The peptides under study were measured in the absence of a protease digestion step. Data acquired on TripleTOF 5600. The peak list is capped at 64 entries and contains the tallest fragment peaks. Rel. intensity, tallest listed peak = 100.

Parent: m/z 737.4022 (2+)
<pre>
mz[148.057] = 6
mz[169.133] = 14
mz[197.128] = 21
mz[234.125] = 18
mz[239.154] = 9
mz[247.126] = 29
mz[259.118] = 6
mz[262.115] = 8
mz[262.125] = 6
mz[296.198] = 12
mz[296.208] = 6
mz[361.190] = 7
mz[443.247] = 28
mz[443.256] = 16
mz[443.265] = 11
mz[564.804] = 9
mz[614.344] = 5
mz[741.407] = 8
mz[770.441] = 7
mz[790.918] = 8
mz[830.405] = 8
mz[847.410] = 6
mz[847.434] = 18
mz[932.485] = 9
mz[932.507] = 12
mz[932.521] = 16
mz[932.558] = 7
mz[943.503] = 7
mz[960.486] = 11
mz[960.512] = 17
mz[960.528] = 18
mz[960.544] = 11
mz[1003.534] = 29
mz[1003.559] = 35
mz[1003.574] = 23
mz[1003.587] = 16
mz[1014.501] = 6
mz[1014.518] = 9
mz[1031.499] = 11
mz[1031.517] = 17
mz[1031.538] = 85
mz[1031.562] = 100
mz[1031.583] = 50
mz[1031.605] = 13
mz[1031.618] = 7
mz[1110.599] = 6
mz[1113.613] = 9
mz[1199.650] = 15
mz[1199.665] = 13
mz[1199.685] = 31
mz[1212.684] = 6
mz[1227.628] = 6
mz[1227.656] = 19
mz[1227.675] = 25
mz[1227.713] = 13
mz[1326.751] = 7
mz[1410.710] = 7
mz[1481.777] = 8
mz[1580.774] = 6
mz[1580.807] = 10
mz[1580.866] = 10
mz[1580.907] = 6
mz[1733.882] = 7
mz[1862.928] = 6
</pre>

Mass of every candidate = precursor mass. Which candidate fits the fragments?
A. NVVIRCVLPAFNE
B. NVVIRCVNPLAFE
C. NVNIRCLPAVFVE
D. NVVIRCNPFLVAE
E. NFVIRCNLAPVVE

The answer is E, NFVIRCNLAPVVE.

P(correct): 99%
What each peak is: y1 148.057, a2 234.125, y2 247.126, b2 262.115, int PVV 296.198, b3 361.190, y4 443.247, b10 2+ 564.804, b11 2+ 614.344, y7 741.407, b7-NH3 830.405, b7 847.434, a8 932.521, b8-NH3 943.503, b8 960.512, a9 1003.559, b9-NH3 1014.518, b9 1031.538, b10-H2O 1110.599, y10 1113.613, a11 1199.685, y11 1212.684, b11 1227.675, b12 1326.751